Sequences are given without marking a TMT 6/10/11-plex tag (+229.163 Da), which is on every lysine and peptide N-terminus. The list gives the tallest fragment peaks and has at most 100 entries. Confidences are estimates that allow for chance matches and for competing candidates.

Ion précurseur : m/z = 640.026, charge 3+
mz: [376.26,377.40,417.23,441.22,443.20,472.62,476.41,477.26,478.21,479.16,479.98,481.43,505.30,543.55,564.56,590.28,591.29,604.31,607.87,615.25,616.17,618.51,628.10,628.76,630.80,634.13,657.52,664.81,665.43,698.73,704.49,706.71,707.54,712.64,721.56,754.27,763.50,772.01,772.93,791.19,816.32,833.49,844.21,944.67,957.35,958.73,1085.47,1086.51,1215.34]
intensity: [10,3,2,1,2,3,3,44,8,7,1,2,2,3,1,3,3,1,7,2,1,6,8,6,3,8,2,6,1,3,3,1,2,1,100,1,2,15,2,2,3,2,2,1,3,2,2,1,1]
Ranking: {"NVTANDLQENITK": "almost certain"}
Modifications: only the fixed ones | Theoretical neutral mass: 1917.0573 Da | Matched intensity: 73% | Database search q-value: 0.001
Fragment annotation: y1 376.26, y1 M+1 377.40, y2 477.26, y2 M+1 478.21, b8^2+ 543.55, y3 590.28, b9^2+ 607.87, p-H2O^3+ 634.13, b10^2+ 664.81, y4 704.49, b11^2+ 721.56, b12^2+ 772.01, y5 833.49, b7 957.35

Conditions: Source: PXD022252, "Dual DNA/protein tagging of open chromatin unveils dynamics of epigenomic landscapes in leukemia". Sampled organism(s): Homo sapiens. Experimental condition: material: nuclear lysate; extract: streptavidin enrichment of biotin-tagged chromatin proteins. Cleavage enzyme: trypsin. Mass spectrometer LTQ Orbitrap, fragmentation CID. Expect fragment mass errors of up to 0.5 m/z.